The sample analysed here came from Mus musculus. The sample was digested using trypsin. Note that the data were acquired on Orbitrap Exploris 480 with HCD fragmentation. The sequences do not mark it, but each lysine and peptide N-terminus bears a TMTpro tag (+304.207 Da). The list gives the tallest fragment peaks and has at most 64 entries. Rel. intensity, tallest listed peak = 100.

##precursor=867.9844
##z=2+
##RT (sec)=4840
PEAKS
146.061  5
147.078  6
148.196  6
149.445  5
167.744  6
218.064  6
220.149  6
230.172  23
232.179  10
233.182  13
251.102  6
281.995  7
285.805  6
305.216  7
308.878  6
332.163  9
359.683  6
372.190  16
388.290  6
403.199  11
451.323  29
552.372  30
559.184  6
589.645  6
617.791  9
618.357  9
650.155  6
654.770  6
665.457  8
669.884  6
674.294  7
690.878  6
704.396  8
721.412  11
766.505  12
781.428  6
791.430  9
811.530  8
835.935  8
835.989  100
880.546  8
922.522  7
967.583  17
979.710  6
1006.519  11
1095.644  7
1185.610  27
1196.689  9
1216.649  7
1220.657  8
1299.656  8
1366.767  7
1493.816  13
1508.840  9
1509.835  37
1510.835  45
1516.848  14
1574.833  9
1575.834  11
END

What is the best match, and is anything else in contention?
SM[Oxidation]TQSNTLTK (confidence 99%)

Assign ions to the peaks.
{"precursor-CH4SO^2": 835.989, "y2": 552.372, "y1": 451.323, "y6": 967.583, "y4": 766.505, "b7-CH4SO": 1006.519, "b5-CH4SO": 791.430, "y8": 1196.689, "y5": 880.546, "b9-CH4SO": 1220.657, "b4-CH4SO": 704.396, "y3": 665.457, "tag ion": 305.216, "y7": 1095.644}

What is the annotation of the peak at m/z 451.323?
m/z 451.323 is identified as y1, representing the last residue (K), charge 1+.

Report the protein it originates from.
Serine/threonine-protein kinase MRCK beta (Cdc42bpb, Q7TT50), residues 417 to 426.

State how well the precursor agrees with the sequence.
The calculated m/z comes out at 867.9812, for an error of +3.7 ppm.